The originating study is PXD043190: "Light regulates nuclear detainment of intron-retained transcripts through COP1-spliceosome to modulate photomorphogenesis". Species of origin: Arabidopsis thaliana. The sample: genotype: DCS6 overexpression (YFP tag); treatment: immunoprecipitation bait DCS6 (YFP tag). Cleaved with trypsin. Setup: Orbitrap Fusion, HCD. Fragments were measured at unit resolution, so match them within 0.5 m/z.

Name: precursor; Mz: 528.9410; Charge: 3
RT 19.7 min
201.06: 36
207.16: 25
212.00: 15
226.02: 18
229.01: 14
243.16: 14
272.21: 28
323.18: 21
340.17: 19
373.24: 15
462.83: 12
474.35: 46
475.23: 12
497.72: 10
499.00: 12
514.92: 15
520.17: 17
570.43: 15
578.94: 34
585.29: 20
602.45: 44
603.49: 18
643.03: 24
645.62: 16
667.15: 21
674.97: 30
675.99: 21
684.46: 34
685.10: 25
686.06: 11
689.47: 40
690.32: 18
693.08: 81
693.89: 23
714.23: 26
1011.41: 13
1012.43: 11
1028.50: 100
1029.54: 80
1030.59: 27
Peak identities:
272.21: y2+
373.24: y3+
474.35: y4+
602.45: y5+
689.47: y6+
1028.50: y9+
514.92: y9++
578.94: y10++
693.08: y12++
201.06: b2+
585.29: y5-NH3+
475.23: y4+ iso1
603.49: y5+ iso1
690.32: y6+ iso1
1029.54: y9+ iso1
Best candidate: SLNNKPNQSQTTPR, 99%
Calculated mass: 1583.8016 Da
Explained intensity: 55%
From protein: Formin-like protein 1 (FH1, Q9SE97)
Residues: 639-652
Order taken from the database: S1-L2, P6-Q8, P13-R14